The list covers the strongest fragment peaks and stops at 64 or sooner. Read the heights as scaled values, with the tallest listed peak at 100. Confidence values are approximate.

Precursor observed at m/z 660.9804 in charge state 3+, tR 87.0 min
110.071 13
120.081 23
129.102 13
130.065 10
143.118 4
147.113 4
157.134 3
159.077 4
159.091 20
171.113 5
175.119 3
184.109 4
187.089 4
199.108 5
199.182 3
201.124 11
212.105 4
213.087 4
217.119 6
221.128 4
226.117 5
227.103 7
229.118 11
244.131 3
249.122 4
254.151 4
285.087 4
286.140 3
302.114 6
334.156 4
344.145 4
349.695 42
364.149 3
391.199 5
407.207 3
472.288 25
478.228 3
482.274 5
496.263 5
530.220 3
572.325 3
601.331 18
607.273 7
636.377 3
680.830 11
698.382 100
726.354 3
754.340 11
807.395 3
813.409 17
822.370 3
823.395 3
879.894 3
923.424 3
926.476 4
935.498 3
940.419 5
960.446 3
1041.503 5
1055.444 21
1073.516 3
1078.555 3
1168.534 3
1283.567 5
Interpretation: DKFSEFWDLDPEVRPT - near certain, 99%
Molecular formula: C91H129N21O29
Precursor error: -3.6 ppm
Bond coverage: 12 of 15
Measured neutral mass: 1979.919 Da
Specificity: one end was not made by the enzyme
Order not shown by the fragments: D1-K2, V13-R14, P15-T16
Labelled peaks:
- F immonium, 120.08
- W immonium, 159.09
- y2-H2O, 199.11
- internal DL-CO, 201.12
- internal DP, 213.09
- y2, 217.12
- b2-H2O, 226.12
- b2-NH3, 227.10
- internal DL, 229.12
- b2, 244.13
- internal WD, 302.11
- internal FW, 334.16
- internal DLD, 344.15
- y6^2+, 349.70
- internal FSE, 364.15
- b3, 391.20
- y7^2+, 407.21
- y4, 472.29
- b4, 478.23
- internal PEVR, 482.27
- internal WDLD, 530.22
- y5, 601.33
- b5, 607.27
- y6, 698.38
- b6, 754.34
- y7, 813.41
- b7, 940.42
- y9, 1041.50
- b8, 1055.44
- b9, 1168.53
- b10, 1283.57

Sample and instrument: In terms of species, the sample is from Homo sapiens. Proteins adsorbed to used hemodialysis filter membranes from end-stage renal disease patients were eluted with a chaotropic buffer and characterised by shotgun proteomics to define a core membrane-bound proteome. The design covers inter-patient variability (one dialyzer per patient, helixone versus standard polysulfone membranes) and intra-patient stability (four dialyzers of one patient over 10 days). Sample conditions: material: hemodialysis membrane eluate; clinical group: end stage renal disease; treatment: hemodialysis; extract: chaotropic buffer elution; time: day 9; method: Orbitrap Exploris 480 with FAIMS. Proteolytic enzyme: trypsin. MS/MS fragmentation: HCD.